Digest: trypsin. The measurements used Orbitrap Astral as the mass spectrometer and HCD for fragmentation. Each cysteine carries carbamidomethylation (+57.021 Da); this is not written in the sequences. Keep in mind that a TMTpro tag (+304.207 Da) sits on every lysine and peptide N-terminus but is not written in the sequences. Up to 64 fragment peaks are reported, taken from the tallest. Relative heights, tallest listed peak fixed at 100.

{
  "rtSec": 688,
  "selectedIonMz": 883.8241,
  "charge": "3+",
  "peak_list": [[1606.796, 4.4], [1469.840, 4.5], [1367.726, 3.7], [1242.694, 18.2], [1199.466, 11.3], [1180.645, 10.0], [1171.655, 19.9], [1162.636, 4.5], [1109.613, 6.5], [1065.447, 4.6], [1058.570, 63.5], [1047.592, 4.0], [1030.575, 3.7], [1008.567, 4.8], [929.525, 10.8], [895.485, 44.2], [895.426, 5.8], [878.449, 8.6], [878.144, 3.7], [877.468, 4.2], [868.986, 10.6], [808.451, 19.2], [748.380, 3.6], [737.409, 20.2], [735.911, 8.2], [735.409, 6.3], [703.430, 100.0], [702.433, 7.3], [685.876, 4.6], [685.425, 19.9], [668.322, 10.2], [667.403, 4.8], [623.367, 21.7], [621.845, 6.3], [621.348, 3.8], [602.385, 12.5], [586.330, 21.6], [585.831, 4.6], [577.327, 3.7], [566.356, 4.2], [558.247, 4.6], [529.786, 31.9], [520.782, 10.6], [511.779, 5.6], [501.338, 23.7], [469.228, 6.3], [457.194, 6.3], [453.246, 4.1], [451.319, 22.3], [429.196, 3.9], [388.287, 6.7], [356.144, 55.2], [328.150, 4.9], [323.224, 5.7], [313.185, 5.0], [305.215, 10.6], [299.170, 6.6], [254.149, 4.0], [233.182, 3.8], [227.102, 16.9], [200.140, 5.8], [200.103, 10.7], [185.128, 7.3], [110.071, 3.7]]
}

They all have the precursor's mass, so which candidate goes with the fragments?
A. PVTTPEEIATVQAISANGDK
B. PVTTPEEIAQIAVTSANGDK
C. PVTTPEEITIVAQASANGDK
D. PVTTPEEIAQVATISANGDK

D, namely PVTTPEEIAQVATISANGDK.

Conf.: very high
Assignments: {"185.128": "internal IA", "200.103": "internal AQ", "227.102": "internal PE", "299.170": "internal AQV", "305.215": "tag ion", "313.185": "internal IAQ", "328.150": "internal TPE", "356.144": "internal PEE", "429.196": "internal TTPE", "451.319": "y1", "457.194": "internal TPEE", "469.228": "internal PEEI", "501.338": "b2", "566.356": "y2", "602.385": "b3", "623.367": "y3", "668.322": "internal PEEIAQ", "685.425": "b4-H2O", "703.430": "b4", "737.409": "y4", "808.451": "y5", "877.468": "y6-H2O", "878.144": "p-NH3(3+)", "878.449": "y6-NH3", "895.485": "y6", "929.525": "b6", "1008.567": "y7", "1030.575": "a7", "1058.570": "b7", "1109.613": "y8", "1162.636": "y9-H2O", "1171.655": "b8", "1180.645": "y9", "1242.694": "b9", "1469.840": "b11"}